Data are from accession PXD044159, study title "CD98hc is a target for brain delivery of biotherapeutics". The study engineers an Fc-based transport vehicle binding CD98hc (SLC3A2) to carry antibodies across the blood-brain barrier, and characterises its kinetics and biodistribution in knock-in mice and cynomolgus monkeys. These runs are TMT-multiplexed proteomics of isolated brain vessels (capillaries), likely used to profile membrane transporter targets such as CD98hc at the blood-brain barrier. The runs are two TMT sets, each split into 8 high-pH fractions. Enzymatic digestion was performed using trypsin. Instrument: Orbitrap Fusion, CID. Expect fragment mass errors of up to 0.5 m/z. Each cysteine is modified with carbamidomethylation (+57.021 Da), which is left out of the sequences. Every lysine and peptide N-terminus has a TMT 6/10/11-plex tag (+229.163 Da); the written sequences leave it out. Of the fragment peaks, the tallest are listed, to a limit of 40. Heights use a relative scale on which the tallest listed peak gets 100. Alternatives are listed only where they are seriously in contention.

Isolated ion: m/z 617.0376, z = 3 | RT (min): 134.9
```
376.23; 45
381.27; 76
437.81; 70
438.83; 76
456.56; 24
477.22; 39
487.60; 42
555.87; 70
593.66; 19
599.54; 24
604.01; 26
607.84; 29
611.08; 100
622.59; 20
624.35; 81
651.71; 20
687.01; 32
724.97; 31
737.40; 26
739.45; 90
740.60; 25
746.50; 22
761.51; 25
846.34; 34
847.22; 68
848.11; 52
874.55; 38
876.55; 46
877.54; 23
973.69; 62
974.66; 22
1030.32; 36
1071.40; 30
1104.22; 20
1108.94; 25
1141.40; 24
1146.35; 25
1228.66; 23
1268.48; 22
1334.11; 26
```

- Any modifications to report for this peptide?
  Negative.

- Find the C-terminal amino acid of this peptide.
  K (lysine).

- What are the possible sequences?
  PALLHLVHDFTK, 99%

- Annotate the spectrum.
  - y(1)+, 376.23
- b(5)++, 381.27
- b(6)++, 437.81
- y(5)++, 438.83
- y(2)+, 477.22
- b(7)++, 487.60
- b(8)++, 555.87
- prec-H2O+++, 611.08
- y(3)+, 624.35
- b(10)++, 687.01
- b(11)++, 737.40
- y(4)+, 739.45
- y(4)+ 13C, 740.60
- b(5)+, 761.51
- b(6)+, 874.55
- y(5)+, 876.55
- y(5)+ 13C, 877.54
- b(7)+, 973.69
- b(7)+ 13C, 974.66

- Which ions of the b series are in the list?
  b5, b6, b7, b8, b10 and b11.

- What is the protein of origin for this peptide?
  Solute carrier family 12 member 2 (SLC12A2, P55011), residues 802 to 813.

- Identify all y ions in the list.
  y1, y2, y3, y4 and y5.